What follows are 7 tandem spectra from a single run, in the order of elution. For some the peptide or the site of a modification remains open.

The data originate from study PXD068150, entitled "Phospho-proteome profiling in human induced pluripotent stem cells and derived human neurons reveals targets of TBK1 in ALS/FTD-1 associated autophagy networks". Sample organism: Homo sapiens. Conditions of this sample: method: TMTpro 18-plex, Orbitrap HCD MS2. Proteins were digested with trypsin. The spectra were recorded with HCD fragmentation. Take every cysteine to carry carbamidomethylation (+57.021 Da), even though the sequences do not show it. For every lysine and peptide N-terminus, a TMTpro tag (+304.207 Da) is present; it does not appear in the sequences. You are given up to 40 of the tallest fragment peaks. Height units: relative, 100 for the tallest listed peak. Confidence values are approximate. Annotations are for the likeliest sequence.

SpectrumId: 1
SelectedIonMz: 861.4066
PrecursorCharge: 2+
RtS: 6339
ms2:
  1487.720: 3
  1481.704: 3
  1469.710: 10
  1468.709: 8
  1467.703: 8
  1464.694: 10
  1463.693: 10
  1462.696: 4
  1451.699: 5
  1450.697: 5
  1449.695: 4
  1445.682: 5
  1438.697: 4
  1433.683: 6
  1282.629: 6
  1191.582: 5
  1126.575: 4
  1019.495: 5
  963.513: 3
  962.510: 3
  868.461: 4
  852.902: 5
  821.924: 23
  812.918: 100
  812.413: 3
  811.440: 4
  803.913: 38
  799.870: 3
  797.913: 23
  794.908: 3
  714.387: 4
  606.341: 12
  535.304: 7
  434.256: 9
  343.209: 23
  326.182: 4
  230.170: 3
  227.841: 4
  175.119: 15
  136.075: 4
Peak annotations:
136.075,imm Y
175.119,y1
326.182,y3-NH3
343.209,y3
434.256,b1
535.304,b2
606.341,b3
812.413,prec-H3PO4²⁺
962.510,b7
963.513,b7 M+1
Best match: ETAPTSAYSS(ph)PAR
Conf.: 80%
Alternative assignments: ETAPTSAYS(ph)SPAR (confidence 15%)
These differ only in where the modification sits.

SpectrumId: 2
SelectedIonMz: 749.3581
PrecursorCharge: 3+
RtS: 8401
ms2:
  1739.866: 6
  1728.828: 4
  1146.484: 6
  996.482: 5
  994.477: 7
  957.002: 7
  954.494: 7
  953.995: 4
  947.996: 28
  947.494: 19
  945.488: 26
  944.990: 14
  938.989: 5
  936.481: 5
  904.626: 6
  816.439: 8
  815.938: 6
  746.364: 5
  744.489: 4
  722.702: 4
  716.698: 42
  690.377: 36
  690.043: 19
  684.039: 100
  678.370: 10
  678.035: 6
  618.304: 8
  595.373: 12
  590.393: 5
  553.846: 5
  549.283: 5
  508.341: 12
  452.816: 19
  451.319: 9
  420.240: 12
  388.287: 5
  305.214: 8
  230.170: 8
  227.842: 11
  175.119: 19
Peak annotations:
175.119,y1
305.214,whole tag
420.240,b1
452.816,y5²⁺
549.283,b2
553.846,y7²⁺
590.393,y2-NH3
618.304,b3-H3PO4
716.698,prec-H3PO4³⁺
746.364,b4-H3PO4
904.626,y5
Best match: DES(ph)QES(ph)SDALLKR
Conf.: 90%
Alternative assignments: DES(ph)QESS(ph)DALLKR (confidence 5%)
These differ only in where the modification sits.

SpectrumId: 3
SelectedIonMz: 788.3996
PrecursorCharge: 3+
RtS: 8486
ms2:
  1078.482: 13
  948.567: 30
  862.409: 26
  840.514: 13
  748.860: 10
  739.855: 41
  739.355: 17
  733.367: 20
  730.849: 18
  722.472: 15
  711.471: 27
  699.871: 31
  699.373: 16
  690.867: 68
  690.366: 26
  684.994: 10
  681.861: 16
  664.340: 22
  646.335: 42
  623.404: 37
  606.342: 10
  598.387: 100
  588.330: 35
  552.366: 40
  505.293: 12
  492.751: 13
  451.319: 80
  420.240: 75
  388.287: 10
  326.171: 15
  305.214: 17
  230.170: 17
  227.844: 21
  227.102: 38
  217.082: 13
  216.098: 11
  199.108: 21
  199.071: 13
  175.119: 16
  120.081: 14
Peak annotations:
305.214,whole tag
326.171,internal-PEV
451.319,y1
505.293,b2
552.366,y2
588.330,b3-H2O
606.342,b3
623.404,y3
722.472,y4
948.567,y6
Best match: AETPT(ph)ESVSEPEVATK
Conf.: 35%
Alternative assignments: AETPTES(ph)VSEPEVATK (confidence 35%); AET(ph)PTESVSEPEVATK (confidence 10%); AETPTESVS(ph)EPEVATK (confidence 5%)
These differ only in where the modification sits.

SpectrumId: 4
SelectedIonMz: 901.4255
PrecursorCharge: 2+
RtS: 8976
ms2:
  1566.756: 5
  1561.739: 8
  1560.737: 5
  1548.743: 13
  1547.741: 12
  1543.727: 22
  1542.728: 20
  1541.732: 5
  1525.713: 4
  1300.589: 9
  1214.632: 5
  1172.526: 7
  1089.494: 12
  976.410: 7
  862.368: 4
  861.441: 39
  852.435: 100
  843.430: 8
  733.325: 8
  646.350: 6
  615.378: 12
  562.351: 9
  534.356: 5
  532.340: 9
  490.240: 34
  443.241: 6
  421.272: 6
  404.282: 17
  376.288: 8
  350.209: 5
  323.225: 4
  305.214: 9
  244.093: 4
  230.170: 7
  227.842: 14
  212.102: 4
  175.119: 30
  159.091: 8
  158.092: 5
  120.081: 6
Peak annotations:
158.092,y1-NH3
159.091,imm W
175.119,y1
244.093,internal-NE
305.214,whole tag
376.288,a1
404.282,b1
490.240,y3
532.340,b2
615.378,b3-H3PO4
733.325,y5
852.435,prec-H3PO4²⁺
862.368,y6
976.410,y7
1089.494,y8
1172.526,y9-H3PO4
1214.632,b8-H3PO4
1300.589,y10-H3PO4
Best match: VQT(ph)LNEQDWER
Conf.: 99%
Alternative assignments: none

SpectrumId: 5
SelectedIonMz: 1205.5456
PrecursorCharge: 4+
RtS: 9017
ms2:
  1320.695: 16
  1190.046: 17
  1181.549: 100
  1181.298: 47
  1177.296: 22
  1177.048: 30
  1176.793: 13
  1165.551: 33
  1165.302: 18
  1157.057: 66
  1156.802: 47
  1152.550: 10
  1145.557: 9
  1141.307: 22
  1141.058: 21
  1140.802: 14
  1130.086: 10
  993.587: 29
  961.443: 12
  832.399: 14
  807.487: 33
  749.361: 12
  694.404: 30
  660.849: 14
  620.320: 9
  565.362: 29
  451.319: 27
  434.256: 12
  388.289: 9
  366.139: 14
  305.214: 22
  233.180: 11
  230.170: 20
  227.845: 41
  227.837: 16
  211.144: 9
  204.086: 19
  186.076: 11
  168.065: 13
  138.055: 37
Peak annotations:
305.214,whole tag
434.256,b1
451.319,y1
565.362,y2
620.320,b3
694.404,y3
749.361,b4
807.487,y4
832.399,b5-H3PO4
961.443,b6-H3PO4
993.587,y6
Best match: EGEET(ph)EGS(ph)EEDDKENDKTEEM(ox)PNDSVLENK
Conf.: 45%
Alternative assignments: EGEET(ph)EGSEEDDKENDKT(ph)EEM(ox)PNDSVLENK (confidence 20%); EGEETEGS(ph)EEDDKENDKT(ph)EEM(ox)PNDSVLENK (confidence 20%)
These differ only in where the modification sits.

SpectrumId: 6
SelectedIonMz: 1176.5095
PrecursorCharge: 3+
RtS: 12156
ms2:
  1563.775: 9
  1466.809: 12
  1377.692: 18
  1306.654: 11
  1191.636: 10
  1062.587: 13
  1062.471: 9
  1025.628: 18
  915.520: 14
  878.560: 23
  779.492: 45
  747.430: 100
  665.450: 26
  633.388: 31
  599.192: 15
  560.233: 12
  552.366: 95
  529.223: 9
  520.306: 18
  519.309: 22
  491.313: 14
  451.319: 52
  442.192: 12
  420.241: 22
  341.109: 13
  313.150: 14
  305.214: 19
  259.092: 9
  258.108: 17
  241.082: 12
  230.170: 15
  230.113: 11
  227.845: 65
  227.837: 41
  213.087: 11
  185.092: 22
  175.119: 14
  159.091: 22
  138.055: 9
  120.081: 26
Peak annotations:
120.081,imm F
305.214,whole tag
313.150,internal-PSQ
420.241,b1
442.192,internal-PSQE
451.319,y1
491.313,a2
519.309,b2
552.366,y2
665.450,y3
779.492,y4
878.560,y5
1025.628,y6
1466.809,y10
Best match: DVM(ox)S(ph)DETNNEETES(ph)PSQEFVNITK
Conf.: 45%
Alternative assignments: DVM(ox)SDET(ph)NNEETES(ph)PSQEFVNITK (confidence 15%); DVM(ox)S(ph)DET(ph)NNEETESPSQEFVNITK (confidence 10%); DVM(ox)S(ph)DETNNEET(ph)ESPSQEFVNITK (confidence 5%)
These differ only in where the modification sits.

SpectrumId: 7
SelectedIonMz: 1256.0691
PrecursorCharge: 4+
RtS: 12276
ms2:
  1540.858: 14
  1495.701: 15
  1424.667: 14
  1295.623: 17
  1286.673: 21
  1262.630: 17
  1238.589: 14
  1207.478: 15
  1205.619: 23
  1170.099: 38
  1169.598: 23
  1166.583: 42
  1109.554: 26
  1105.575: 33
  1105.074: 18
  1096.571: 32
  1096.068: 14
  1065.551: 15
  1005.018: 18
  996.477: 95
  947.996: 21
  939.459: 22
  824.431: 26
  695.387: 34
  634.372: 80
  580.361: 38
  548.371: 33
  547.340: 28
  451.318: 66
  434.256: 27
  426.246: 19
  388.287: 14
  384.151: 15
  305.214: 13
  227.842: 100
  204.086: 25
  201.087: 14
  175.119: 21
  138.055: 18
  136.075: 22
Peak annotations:
136.075,imm Y
201.087,internal-EA
305.214,whole tag
434.256,b1
451.318,y1
547.340,b2
580.361,y2
634.372,b3
695.387,y3
824.431,y4
939.459,y5
947.996,b14²⁺
996.477,y6
1005.018,b15²⁺
1096.068,b17-H2O²⁺
1096.571,b17-NH3²⁺
1105.074,b17²⁺
1105.575,b17²⁺ M+1
1109.554,y7
1166.583,y8
1169.598,b18²⁺
1170.099,b18²⁺ M+1
1262.630,b20²⁺
1295.623,y9
1424.667,y10
1495.701,y11
Best match: ELSPPLEQLIDHM(ox)ANTVEADGS(ph)NDEGYEAAEEGLGDEDEK
Conf.: 65%
Alternative assignments: ELSPPLEQLIDHM(ox)ANTVEADGSNDEGY(ph)EAAEEGLGDEDEK (confidence 20%)
These differ only in where the modification sits.